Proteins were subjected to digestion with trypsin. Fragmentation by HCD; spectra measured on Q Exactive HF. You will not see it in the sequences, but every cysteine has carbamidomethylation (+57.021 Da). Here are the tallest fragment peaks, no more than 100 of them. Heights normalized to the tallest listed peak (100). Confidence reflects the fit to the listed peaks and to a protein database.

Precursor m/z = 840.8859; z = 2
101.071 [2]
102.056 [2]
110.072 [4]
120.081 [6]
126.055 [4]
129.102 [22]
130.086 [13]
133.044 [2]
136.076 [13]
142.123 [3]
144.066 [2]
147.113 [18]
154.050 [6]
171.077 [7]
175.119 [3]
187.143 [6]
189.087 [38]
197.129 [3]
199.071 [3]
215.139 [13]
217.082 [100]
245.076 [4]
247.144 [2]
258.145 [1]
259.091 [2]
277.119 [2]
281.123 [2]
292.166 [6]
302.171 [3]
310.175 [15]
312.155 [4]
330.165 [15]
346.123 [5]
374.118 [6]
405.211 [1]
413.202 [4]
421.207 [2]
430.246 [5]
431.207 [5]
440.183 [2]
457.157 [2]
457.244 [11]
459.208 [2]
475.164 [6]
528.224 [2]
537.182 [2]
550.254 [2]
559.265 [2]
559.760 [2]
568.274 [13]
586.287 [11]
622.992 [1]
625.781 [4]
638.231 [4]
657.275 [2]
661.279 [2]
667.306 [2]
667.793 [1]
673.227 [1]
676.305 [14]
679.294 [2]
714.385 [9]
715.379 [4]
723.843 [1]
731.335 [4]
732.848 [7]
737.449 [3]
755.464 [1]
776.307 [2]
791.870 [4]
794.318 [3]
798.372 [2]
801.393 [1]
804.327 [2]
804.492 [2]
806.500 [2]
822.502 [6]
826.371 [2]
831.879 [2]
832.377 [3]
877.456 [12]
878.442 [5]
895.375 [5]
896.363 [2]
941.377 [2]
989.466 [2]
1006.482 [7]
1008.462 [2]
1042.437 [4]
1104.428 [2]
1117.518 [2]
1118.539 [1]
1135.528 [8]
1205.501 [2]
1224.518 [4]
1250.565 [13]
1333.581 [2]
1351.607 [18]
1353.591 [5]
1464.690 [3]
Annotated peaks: 147.113 is y1; 310.175 is y2; 457.244 is y3; 586.287 is y4; 714.385 is y5; 877.456 is y6; 1006.482 is y7; 1135.528 is y8; 568.274 is y8++; 1250.565 is y9; 625.781 is y9++; 1351.607 is y10; 676.305 is y10++; 1464.690 is y11; 732.848 is y11++; 217.082 is b2; 330.165 is b3; 431.207 is b4; 804.327 is b7; 1224.518 is b10; 129.102 is y1-H2O; 130.086 is y1-NH3; 292.166 is y2-H2O; 989.466 is y7-NH3; 1117.518 is y8-H2O; 559.265 is y8-H2O++; 559.760 is y8-NH3++; 1333.581 is y10-H2O; 667.306 is y10-H2O++; 667.793 is y10-NH3++; 723.843 is y11-H2O++; 199.071 is b2-H2O; 312.155 is b3-H2O; 413.202 is b4-H2O; 528.224 is b5-H2O; 657.275 is b6-H2O; 1353.591 is b11-H2O; 189.087 is a2; 302.171 is a3; 831.879 is p-H2O++; 832.377 is p-NH3++; 187.143 is internal-IT-CO; 197.129 is internal-IT-H2O; 215.139 is internal-IT; 245.076 is internal-DE; 258.145 is internal-KE; 259.091 is internal-EE; 277.119 is internal-EF; 346.123 is internal-TDE; 374.118 is internal-DEE; 405.211 is internal-KEF; 421.207 is internal-EYK; 440.183 is internal-EFY; 459.208 is internal-EITD; 475.164 is internal-TDEE; 537.182 is internal-DEEY; 550.254 is internal-EEYK; 102.056 is E immonium; 120.081 is F immonium; 136.076 is Y immonium
Peptide call: SEITDEEYKEFYK (0.99)
Precursor mass error: +0.4 ppm
Bond coverage: 11 of 12
Neutral mass: 1679.757 Da
Order taken from the database: S1-E2